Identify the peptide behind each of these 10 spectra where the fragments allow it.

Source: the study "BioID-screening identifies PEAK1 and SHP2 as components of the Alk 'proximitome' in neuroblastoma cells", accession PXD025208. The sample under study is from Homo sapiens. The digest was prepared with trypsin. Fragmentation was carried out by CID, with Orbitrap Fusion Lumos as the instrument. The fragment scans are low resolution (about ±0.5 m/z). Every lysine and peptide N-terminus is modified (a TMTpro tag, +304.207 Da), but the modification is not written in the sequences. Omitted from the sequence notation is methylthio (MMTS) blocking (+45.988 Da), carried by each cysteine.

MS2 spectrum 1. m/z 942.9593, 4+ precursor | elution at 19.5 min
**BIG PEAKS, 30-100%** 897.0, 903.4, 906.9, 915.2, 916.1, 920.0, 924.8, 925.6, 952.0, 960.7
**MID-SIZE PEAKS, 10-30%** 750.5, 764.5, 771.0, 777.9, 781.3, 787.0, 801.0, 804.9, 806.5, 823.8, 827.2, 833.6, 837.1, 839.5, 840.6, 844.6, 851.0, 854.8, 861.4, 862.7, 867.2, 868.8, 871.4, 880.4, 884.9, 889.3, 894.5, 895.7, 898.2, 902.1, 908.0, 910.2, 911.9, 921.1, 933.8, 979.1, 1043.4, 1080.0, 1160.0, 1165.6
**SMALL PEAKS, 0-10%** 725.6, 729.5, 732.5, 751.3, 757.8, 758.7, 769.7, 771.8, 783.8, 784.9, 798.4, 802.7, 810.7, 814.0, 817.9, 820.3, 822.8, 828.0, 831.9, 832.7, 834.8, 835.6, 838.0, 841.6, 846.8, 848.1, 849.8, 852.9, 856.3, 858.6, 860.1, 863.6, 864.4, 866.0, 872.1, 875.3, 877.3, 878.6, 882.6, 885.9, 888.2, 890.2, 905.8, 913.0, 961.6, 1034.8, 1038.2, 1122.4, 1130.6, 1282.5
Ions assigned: no assignments
Leading candidate: not identified

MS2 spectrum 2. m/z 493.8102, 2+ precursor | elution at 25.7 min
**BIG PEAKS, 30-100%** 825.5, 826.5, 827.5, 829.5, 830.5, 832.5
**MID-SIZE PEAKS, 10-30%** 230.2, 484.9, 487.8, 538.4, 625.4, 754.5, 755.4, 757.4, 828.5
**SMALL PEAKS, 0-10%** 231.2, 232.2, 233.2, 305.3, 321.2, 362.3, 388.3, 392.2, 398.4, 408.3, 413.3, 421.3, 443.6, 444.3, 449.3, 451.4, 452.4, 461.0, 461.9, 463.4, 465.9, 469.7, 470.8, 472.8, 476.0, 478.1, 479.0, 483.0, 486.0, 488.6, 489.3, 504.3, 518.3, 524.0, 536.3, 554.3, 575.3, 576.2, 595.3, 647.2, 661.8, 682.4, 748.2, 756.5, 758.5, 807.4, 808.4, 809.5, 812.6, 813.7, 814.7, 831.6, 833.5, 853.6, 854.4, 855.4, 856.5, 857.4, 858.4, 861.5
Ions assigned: no assignments
Leading candidate: unassigned

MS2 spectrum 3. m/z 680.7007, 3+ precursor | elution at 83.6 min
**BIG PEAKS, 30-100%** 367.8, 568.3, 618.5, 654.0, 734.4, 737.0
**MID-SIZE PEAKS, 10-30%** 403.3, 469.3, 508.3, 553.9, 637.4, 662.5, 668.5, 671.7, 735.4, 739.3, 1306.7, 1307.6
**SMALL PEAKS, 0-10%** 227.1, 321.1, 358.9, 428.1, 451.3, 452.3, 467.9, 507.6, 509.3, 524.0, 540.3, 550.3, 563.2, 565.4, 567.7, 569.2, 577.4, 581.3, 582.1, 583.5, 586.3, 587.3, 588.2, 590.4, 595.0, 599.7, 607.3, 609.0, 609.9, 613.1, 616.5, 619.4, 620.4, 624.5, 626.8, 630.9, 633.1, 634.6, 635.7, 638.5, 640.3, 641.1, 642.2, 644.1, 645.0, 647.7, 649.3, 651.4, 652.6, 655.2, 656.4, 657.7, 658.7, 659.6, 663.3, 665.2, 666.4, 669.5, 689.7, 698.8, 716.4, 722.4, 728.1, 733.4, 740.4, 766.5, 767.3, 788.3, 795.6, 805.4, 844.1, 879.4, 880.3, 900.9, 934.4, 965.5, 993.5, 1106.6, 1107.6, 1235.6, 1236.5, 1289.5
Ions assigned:
451.3: y1 +K
508.3: y2 +G
637.4: y3 +E
734.4: y4 +P
367.8: y4(2+)
805.4: y5 +A
403.3: y5(2+)
1235.6: b8
618.5: b8(2+)
1306.7: b9 +A
654.0: b9(2+)
716.4: y4-H2O
452.3: y1 iso1
509.3: y2 iso1
735.4: y4 iso1
1236.5: b8 iso1
1307.6: b9 iso1
Leading candidate: LCPTHVYAAPEGK (confidence 0.90)
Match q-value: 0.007

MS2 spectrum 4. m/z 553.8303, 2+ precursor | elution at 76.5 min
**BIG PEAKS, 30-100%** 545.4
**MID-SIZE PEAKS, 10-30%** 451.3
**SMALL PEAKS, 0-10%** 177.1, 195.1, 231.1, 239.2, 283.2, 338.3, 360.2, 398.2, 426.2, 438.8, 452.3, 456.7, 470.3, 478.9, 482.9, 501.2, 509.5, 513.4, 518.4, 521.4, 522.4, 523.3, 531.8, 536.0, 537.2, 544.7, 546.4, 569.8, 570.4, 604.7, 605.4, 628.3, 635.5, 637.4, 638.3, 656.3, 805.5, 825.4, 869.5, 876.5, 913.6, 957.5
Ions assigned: no assignments
Leading candidate: unassigned

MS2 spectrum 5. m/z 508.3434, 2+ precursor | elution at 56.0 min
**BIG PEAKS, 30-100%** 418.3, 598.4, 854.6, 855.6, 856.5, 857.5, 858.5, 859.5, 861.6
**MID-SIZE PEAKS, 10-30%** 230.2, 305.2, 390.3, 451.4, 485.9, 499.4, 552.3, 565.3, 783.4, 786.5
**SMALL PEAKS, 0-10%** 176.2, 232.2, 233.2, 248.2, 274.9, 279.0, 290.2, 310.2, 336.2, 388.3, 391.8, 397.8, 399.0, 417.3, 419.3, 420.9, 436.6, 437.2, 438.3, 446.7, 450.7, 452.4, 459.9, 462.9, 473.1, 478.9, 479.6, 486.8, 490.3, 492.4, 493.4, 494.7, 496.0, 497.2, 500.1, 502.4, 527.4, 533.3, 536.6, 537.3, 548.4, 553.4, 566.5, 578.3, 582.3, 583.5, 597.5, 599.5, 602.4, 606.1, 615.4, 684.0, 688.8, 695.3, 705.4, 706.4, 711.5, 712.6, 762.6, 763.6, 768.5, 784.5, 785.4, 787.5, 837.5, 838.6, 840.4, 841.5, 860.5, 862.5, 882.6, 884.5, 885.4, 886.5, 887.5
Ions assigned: no assignments
Leading candidate: no reliable match

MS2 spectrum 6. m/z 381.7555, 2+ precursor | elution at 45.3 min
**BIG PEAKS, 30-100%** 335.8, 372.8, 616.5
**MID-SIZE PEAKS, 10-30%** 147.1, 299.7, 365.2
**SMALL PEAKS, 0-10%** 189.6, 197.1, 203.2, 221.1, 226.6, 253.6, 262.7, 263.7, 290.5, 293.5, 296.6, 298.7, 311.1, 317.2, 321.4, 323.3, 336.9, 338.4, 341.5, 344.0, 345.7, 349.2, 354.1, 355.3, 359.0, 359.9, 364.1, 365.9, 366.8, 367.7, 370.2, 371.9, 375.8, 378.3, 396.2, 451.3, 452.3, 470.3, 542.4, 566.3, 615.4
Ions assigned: no assignments
Leading candidate: unidentified

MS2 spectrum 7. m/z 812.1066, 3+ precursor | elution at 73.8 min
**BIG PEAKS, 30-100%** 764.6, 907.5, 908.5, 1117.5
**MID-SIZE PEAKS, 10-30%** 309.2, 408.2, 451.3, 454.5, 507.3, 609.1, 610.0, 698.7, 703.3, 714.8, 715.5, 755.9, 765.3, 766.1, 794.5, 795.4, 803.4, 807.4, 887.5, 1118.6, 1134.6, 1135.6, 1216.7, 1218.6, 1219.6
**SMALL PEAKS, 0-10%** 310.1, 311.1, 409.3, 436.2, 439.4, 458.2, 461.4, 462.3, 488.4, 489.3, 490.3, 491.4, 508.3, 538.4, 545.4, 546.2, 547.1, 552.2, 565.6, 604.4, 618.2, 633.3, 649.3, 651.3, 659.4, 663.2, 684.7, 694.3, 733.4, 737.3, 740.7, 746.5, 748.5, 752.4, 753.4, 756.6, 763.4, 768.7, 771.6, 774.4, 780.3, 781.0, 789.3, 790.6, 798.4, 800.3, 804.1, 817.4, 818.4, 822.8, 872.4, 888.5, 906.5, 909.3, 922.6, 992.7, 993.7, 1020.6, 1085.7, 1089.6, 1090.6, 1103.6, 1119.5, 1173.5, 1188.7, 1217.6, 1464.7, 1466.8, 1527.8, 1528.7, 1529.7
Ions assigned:
451.3: y1 +K
552.2: y2 +T
907.5: y5 +PEE
454.5: y5(2+)
1216.7: y8 +PLV
609.1: y8(2+)
748.5: b4
1089.6: b7 +PMI
1218.6: b8 +E
714.8: b10(2+) +PL
1527.8: b11 +V
764.6: b11(2+)
659.4: b3-H2O
908.5: y5 iso1
1217.6: y8 iso1
1219.6: b8 iso1
1528.7: b11 iso1
Leading candidate: QEDAPMIEPLVPEETK (confidence 0.90)
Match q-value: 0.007

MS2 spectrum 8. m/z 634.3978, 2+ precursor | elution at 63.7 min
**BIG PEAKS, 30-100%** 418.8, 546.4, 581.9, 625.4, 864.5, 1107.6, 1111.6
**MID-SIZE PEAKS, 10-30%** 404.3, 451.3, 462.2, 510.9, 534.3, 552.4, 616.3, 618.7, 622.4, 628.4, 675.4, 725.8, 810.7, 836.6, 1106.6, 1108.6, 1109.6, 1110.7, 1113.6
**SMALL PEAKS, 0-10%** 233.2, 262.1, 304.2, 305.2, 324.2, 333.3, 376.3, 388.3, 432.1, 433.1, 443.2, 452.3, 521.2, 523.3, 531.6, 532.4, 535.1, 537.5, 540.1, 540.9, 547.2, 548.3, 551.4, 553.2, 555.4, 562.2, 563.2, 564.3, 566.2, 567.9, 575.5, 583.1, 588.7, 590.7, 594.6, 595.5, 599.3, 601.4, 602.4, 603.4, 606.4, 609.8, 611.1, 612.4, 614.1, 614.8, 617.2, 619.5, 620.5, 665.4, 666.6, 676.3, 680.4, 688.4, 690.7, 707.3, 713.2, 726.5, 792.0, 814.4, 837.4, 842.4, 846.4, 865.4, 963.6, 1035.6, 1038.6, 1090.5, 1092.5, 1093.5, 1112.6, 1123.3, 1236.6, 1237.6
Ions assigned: no assignments
Leading candidate: no peptide assigned

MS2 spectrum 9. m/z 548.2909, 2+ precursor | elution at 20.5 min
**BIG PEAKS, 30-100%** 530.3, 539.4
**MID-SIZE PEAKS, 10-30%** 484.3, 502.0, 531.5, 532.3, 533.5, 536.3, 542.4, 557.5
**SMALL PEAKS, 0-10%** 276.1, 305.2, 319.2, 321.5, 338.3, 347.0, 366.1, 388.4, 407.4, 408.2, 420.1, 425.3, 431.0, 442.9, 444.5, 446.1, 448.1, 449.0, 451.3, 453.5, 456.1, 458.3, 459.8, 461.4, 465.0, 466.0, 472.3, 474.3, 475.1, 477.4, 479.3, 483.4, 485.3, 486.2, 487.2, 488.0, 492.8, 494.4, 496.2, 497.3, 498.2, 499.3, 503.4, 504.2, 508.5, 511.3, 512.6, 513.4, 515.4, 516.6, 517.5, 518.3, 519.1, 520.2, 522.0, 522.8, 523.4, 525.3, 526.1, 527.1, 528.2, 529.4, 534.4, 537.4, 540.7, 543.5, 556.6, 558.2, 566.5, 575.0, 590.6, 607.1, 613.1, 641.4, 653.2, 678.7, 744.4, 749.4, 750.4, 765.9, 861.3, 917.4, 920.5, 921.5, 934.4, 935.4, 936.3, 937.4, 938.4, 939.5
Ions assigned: no assignments
Leading candidate: none found

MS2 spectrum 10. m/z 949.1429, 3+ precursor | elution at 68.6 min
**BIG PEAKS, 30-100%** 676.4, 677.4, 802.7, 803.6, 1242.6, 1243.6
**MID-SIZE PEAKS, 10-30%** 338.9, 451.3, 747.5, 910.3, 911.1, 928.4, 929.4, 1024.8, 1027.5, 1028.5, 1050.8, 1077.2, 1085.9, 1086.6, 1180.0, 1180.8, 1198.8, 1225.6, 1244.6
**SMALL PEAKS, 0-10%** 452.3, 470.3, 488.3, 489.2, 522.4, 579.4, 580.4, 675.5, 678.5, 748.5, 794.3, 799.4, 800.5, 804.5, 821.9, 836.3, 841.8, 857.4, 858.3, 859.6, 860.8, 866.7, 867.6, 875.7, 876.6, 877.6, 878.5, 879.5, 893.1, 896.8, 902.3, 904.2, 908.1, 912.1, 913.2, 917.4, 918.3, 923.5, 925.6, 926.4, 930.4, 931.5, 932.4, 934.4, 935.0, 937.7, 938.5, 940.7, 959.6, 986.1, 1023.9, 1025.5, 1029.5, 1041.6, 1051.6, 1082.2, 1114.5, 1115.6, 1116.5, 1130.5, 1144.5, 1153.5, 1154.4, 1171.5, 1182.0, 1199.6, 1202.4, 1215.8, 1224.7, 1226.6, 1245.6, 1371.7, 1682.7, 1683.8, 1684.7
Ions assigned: no assignments
Leading candidate: no reliable match